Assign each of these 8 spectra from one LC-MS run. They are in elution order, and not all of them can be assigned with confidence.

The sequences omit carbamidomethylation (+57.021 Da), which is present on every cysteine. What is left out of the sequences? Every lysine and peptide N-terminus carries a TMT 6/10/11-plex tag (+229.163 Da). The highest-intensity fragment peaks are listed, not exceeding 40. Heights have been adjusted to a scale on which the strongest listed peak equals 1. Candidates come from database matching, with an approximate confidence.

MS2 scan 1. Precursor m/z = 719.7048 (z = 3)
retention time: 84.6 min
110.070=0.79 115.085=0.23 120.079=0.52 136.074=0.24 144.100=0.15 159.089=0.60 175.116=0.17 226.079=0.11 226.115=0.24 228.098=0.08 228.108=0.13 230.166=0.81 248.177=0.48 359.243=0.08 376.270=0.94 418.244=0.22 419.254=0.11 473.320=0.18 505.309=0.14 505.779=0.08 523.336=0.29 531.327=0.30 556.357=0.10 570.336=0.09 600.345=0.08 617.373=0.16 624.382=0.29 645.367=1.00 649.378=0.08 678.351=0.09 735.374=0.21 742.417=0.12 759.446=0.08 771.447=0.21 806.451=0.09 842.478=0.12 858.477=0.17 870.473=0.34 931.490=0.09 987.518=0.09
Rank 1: STLNPQWNESFTFK
Confidence in the match: confident, 99%
Mass error: -17.7 ppm; Intensity explained: 63%; Bond coverage: 11 of 13; From protein: Protein kinase C (Prkca, Q4VA93); Order taken from the database: S1-T2, W7-N8
Fragment matches:
110.070=0.79(?) 115.085=0.23(?) 120.079=0.52(Imm-F) 136.074=0.24(?) 144.100=0.15(?) 159.089=0.60(Imm-W) 175.116=0.17(?) 226.079=0.11(?) 226.115=0.24(int(PQ)) 228.098=0.08(?) 228.108=0.13(?) 230.166=0.81(whole tag) 248.177=0.48(?) 359.243=0.08(y1-NH3) 376.270=0.94(y1) 418.244=0.22(b2) 419.254=0.11(?) 473.320=0.18(?) 505.309=0.14(?) 505.779=0.08(?) 523.336=0.29(y2) 531.327=0.30(b3) 556.357=0.10(?) 570.336=0.09(?) 600.345=0.08(?) 617.373=0.16(a4) 624.382=0.29(y3) 645.367=1.00(b4) 649.378=0.08(?) 678.351=0.09(?) 735.374=0.21(?) 742.417=0.12(b5) 759.446=0.08(?) 771.447=0.21(y4) 806.451=0.09(?) 842.478=0.12(a6) 858.477=0.17(y5) 870.473=0.34(b6) 931.490=0.09(?) 987.518=0.09(y6)

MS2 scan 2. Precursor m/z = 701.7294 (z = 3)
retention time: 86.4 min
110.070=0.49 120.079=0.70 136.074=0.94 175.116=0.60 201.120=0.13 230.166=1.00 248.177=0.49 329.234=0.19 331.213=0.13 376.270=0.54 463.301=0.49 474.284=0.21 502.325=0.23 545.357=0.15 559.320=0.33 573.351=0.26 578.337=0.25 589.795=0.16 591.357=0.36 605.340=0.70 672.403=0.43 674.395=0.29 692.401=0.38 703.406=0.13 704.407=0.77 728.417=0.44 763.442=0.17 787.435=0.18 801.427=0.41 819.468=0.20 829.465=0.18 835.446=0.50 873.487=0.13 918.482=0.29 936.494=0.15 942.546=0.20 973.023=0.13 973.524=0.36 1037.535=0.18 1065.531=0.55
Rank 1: ESLLFEGRITPELLTR
Confidence in the match: confident, 99%
Mass error: -13.1 ppm; Intensity explained: 35%; Bond coverage: 9 of 15; From protein: Hexokinase-1 (Hk1, P17710); Order taken from the database: E1-L3, G7-R8, P11-E12, L13-T15
Fragment matches:
110.070=0.49(?) 120.079=0.70(Imm-F) 136.074=0.94(?) 175.116=0.60(y1) 201.120=0.13(?) 230.166=1.00(whole tag) 248.177=0.49(?) 329.234=0.19(?) 331.213=0.13(a1) 376.270=0.54(?) 463.301=0.49(?) 474.284=0.21(?) 502.325=0.23(y4) 545.357=0.15(?) 559.320=0.33(b3) 573.351=0.26(?) 578.337=0.25(y10^2+) 589.795=0.16(?) 591.357=0.36(?) 605.340=0.70(?) 672.403=0.43(b4) 674.395=0.29(?) 692.401=0.38(?) 703.406=0.13(?) 704.407=0.77(?) 728.417=0.44(y6) 763.442=0.17(?) 787.435=0.18(?) 801.427=0.41(b12^2+) 819.468=0.20(b5) 829.465=0.18(y7) 835.446=0.50(?) 873.487=0.13(?) 918.482=0.29(?) 936.494=0.15(?) 942.546=0.20(y8) 973.023=0.13(?) 973.524=0.36(?) 1037.535=0.18(?) 1065.531=0.55(?)

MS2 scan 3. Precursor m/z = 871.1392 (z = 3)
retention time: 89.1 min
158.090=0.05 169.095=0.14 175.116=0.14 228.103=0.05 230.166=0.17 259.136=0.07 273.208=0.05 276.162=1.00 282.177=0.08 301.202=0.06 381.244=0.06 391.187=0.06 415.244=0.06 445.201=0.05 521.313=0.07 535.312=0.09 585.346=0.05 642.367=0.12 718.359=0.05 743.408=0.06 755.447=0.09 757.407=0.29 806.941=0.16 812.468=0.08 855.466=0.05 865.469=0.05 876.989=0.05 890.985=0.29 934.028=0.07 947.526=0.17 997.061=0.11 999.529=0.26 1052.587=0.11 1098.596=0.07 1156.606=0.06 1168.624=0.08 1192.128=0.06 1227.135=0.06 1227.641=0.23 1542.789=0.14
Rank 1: AGGLGGLGTRPAFEVPAIVVEDTR
Confidence in the match: confident, 99%
Mass error: -14.3 ppm; Intensity explained: 90%; Bond coverage: 17 of 23; From protein: Probable G-protein coupled receptor 162 (Gpr162, Q3UN16); Order taken from the database: L4-G5, T9-R10, P11-F13, V20-E21
Fragment matches:
158.090=0.05(y1-NH3) 169.095=0.14(int(PA)) 175.116=0.14(y1) 228.103=0.05(?) 230.166=0.17(whole tag) 259.136=0.07(y2-NH3) 273.208=0.05(a1) 276.162=1.00(y2) 282.177=0.08(int(PAI)) 301.202=0.06(b1) 381.244=0.06(int(VPAI)) 391.187=0.06(y3) 415.244=0.06(b3) 445.201=0.05(int(PAFE)) 521.313=0.07(?) 535.312=0.09(b10^2+) 585.346=0.05(b5) 642.367=0.12(b6) 718.359=0.05(y6) 743.408=0.06(?) 755.447=0.09(b7) 757.407=0.29(b14^2+) 806.941=0.16(b15^2+) 812.468=0.08(b8) 855.466=0.05(b16^2+) 865.469=0.05(prec-NH3^3+) 876.989=0.05(?) 890.985=0.29(b17^2+) 934.028=0.07(?) 947.526=0.17(b18^2+) 997.061=0.11(b19^2+) 999.529=0.26(y9) 1052.587=0.11(b10-NH3) 1098.596=0.07(y10) 1156.606=0.06(?) 1168.624=0.08(b22^2+) 1192.128=0.06(?) 1227.135=0.06(?) 1227.641=0.23(y11) 1542.789=0.14(y14)

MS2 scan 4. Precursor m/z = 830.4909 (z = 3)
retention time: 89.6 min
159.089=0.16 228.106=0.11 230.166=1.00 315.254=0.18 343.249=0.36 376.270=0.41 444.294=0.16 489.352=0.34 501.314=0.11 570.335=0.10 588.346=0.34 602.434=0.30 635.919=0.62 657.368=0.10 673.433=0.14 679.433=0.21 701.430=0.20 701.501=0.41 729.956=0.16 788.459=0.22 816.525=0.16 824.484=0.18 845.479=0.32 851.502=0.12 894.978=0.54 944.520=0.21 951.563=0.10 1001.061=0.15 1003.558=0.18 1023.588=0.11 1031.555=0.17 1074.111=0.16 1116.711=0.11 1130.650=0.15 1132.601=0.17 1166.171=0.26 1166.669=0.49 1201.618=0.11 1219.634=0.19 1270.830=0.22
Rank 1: LTGSLSGWTSPKDVILK
Confidence in the match: confident, 99%
Mass error: -14.6 ppm; Intensity explained: 89%; Bond coverage: 15 of 16; From protein: Aconitate hydratase, mitochondrial (Aco2, Q99KI0); Order taken from the database: P11-K12
Fragment matches:
159.089=0.16(Imm-W) 228.106=0.11(?) 230.166=1.00(whole tag) 315.254=0.18(a1) 343.249=0.36(b1) 376.270=0.41(y1) 444.294=0.16(b2) 489.352=0.34(y2) 501.314=0.11(b3) 570.335=0.10(b4-H2O) 588.346=0.34(b4) 602.434=0.30(y3) 635.919=0.62(y7^2+) 657.368=0.10(int(SPKD)) 673.433=0.14(a5) 679.433=0.21(y8^2+) 701.430=0.20(b5) 701.501=0.41(y4) 729.956=0.16(y9^2+) 788.459=0.22(b6) 816.525=0.16(y5) 824.484=0.18(prec-H2O^3+) 845.479=0.32(b7) 851.502=0.12(y11^2+) 894.978=0.54(b13^2+) 944.520=0.21(b14^2+) 951.563=0.10(y13^2+) 1001.061=0.15(b15^2+) 1003.558=0.18(a8) 1023.588=0.11(y15^2+) 1031.555=0.17(b8) 1074.111=0.16(y16^2+) 1116.711=0.11(?) 1130.650=0.15(?) 1132.601=0.17(b9) 1166.171=0.26(?) 1166.669=0.49(?) 1201.618=0.11(b10-H2O) 1219.634=0.19(b10) 1270.830=0.22(y7)

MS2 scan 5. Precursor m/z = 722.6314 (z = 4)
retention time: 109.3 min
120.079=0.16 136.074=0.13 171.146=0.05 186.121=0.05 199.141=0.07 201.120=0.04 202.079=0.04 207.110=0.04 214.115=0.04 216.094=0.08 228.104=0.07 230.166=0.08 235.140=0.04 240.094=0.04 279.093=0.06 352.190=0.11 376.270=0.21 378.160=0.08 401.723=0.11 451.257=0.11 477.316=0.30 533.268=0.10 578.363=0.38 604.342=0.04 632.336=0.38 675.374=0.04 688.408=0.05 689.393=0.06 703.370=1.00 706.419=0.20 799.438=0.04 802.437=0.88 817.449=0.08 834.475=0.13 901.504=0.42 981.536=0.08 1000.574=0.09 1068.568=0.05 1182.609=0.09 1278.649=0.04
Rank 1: DSTVAVVVYDITNVNSFQQTTK
Confidence in the match: confident, 99%
Mass error: -14.4 ppm; Intensity explained: 91%; Bond coverage: 15 of 21; From protein: Ras-related protein Rab-6A (Rab6a, P35279); Order taken from the database: D1-T3, Y9-D10, I11-V14
Fragment matches:
120.079=0.16(Imm-F) 136.074=0.13(Imm-Y) 171.146=0.05(int(VV-CO)) 186.121=0.05(int(NV-CO)) 199.141=0.07(int(VV)) 201.120=0.04(int(TV)) 202.079=0.04(int(NS)) 207.110=0.04(?) 214.115=0.04(int(NV)) 216.094=0.08(int(TN)) 228.104=0.07(?) 230.166=0.08(whole tag) 235.140=0.04(?) 240.094=0.04(?) 279.093=0.06(int(YD)) 352.190=0.11(?) 376.270=0.21(y1) 378.160=0.08(int(VYD)) 401.723=0.11(?) 451.257=0.11(?) 477.316=0.30(y2) 533.268=0.10(b3) 578.363=0.38(y3) 604.342=0.04(a4) 632.336=0.38(b4) 675.374=0.04(a5) 688.408=0.05(y4-H2O) 689.393=0.06(y4-NH3) 703.370=1.00(b5) 706.419=0.20(y4) 799.438=0.04(?) 802.437=0.88(b6) 817.449=0.08(y5-NH3) 834.475=0.13(y5) 901.504=0.42(b7) 981.536=0.08(y6) 1000.574=0.09(b8) 1068.568=0.05(y7) 1182.609=0.09(y8) 1278.649=0.04(b10)

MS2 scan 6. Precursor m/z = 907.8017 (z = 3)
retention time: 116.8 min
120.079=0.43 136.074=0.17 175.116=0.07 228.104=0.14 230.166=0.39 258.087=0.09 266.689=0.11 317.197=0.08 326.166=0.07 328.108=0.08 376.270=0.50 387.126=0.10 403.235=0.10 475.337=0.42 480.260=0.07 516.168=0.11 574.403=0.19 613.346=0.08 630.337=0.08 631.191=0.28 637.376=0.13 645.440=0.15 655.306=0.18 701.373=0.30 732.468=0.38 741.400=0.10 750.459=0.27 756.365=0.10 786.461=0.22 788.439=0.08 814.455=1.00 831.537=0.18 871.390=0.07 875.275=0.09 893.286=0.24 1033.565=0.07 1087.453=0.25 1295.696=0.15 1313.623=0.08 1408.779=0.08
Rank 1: GPVM[+15.9949]ALPCEEDFDALVSAVVK
Confidence in the match: fairly confident, 90%
Mass error: -12.4 ppm; Intensity explained: 68%; Bond coverage: 9 of 20; From protein: DNA-binding protein SMUBP-2 (Ighmbp2, P40694); Order taken from the database: G1-M4, P7-L15
Fragment matches:
120.079=0.43(Imm-F) 136.074=0.17(?) 175.116=0.07(?) 228.104=0.14(?) 230.166=0.39(whole tag) 258.087=0.09(int(PC)) 266.689=0.11(?) 317.197=0.08(?) 326.166=0.07(?) 328.108=0.08(?) 376.270=0.50(y1) 387.126=0.10(int(PCE)) 403.235=0.10(?) 475.337=0.42(y2) 480.260=0.07(?) 516.168=0.11(int(PCEE)) 574.403=0.19(y3) 613.346=0.08(?) 630.337=0.08(b4) 631.191=0.28(int(PCEED)) 637.376=0.13(b5-CH4SO) 645.440=0.15(y4) 655.306=0.18(?) 701.373=0.30(b5) 732.468=0.38(y5) 741.400=0.10(?) 750.459=0.27(b6-CH4SO) 756.365=0.10(?) 786.461=0.22(a6) 788.439=0.08(?) 814.455=1.00(b6) 831.537=0.18(y6) 871.390=0.07(?) 875.275=0.09(?) 893.286=0.24(?) 1033.565=0.07(?) 1087.453=0.25(?) 1295.696=0.15(?) 1313.623=0.08(?) 1408.779=0.08(?)

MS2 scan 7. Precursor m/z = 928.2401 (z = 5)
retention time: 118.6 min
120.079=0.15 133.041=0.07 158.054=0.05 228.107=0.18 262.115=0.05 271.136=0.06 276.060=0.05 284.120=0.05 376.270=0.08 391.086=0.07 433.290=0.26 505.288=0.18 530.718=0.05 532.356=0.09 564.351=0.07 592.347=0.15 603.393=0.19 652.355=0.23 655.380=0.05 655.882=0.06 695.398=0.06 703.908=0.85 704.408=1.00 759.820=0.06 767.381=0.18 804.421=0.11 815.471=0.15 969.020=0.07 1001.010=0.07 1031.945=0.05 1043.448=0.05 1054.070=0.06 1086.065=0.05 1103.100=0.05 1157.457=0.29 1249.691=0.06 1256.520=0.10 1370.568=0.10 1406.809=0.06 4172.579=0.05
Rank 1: GFAFDCDDVNFTTDNLCFVGLMSM[+15.9949]IDPPRAAVPDAVGK
Confidence in the match: tentative, 45%
Runners-up: GFAFDCDDVNFTTDNLCFVGLM[+15.9949]SMIDPPRAAVPDAVGK, tentative, 45%
Too few site-determining ions to place the modification firmly.
From protein: Sodium/potassium-transporting ATPase subunit alpha-3 (Atp1a3, Q6PIC6)
Fragment matches under the best match:
120.079=0.15(Imm-F) 133.041=0.07(Imm-C(cam)) 158.054=0.05(?) 228.107=0.18(?) 262.115=0.05(int(NF)) 271.136=0.06(?) 276.060=0.05(int(DC)) 284.120=0.05(int(PDA)) 376.270=0.08(y1) 391.086=0.07(int(DCD)) 433.290=0.26(y2) 505.288=0.18(b3) 530.718=0.05(?) 532.356=0.09(y3) 564.351=0.07(?) 592.347=0.15(int(PPRAAV)) 603.393=0.19(y4) 652.355=0.23(b4) 655.380=0.05(y11^2+) 655.882=0.06(y11^2+ M+1) 695.398=0.06(y12-NH3^2+) 703.908=0.85(y12^2+) 704.408=1.00(y12^2+ M+1) 759.820=0.06(?) 767.381=0.18(b5) 804.421=0.11(?) 815.471=0.15(y6) 969.020=0.07(?) 1001.010=0.07(?) 1031.945=0.05(?) 1043.448=0.05(?) 1054.070=0.06(?) 1086.065=0.05(?) 1103.100=0.05(?) 1157.457=0.29(b8) 1249.691=0.06(?) 1256.520=0.10(b9) 1370.568=0.10(b10) 1406.809=0.06(y12) 4172.579=0.05(?)

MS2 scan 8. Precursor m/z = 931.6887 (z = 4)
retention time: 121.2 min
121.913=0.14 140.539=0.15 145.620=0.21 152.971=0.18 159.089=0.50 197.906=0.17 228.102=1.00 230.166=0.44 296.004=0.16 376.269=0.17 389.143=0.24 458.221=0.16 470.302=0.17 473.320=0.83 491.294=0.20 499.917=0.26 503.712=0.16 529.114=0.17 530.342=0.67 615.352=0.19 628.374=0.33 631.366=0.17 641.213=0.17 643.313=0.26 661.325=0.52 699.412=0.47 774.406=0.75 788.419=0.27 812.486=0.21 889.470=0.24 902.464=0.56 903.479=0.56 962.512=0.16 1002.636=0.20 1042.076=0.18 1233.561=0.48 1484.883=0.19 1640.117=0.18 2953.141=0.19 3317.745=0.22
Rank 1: ATDGSLQSEDWALNMEICDIINETEEGPK
Confidence in the match: fairly confident, 90%
Mass error: -11.8 ppm; Intensity explained: 49%; Bond coverage: 9 of 28; From protein: Target of Myb1 membrane trafficking protein (Tom1, O88746); Order taken from the database: A1-S5, S8-D10, W11-E23
Fragment matches:
121.913=0.14(?) 140.539=0.15(?) 145.620=0.21(?) 152.971=0.18(?) 159.089=0.50(Imm-W) 197.906=0.17(?) 228.102=1.00(?) 230.166=0.44(whole tag) 296.004=0.16(?) 376.269=0.17(y1) 389.143=0.24(int(ICD)) 458.221=0.16(int(LQSE)) 470.302=0.17(?) 473.320=0.83(y2) 491.294=0.20(?) 499.917=0.26(?) 503.712=0.16(?) 529.114=0.17(?) 530.342=0.67(y3) 615.352=0.19(?) 628.374=0.33(?) 631.366=0.17(?) 641.213=0.17(?) 643.313=0.26(b5-H2O) 661.325=0.52(b5) 699.412=0.47(?) 774.406=0.75(b6) 788.419=0.27(y5) 812.486=0.21(?) 889.470=0.24(y6) 902.464=0.56(b7) 903.479=0.56(?) 962.512=0.16(?) 1002.636=0.20(?) 1042.076=0.18(?) 1233.561=0.48(b10) 1484.883=0.19(?) 1640.117=0.18(?) 2953.141=0.19(?) 3317.745=0.22(?)

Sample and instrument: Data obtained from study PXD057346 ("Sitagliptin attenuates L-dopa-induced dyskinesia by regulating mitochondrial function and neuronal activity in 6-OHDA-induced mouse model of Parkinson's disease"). The sample material stems from Mus musculus. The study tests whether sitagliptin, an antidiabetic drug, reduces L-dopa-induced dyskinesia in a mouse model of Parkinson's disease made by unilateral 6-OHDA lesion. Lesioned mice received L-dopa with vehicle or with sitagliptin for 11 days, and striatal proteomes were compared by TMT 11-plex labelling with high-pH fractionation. Experimental condition: run type: fraction series; material: striatum; mixed conditions: vehicle + L-dopa and sitagliptin + L-dopa; fraction: fraction 07. Protease: trypsin. MS instrument: Orbitrap Exploris 240 | fragmentation: HCD.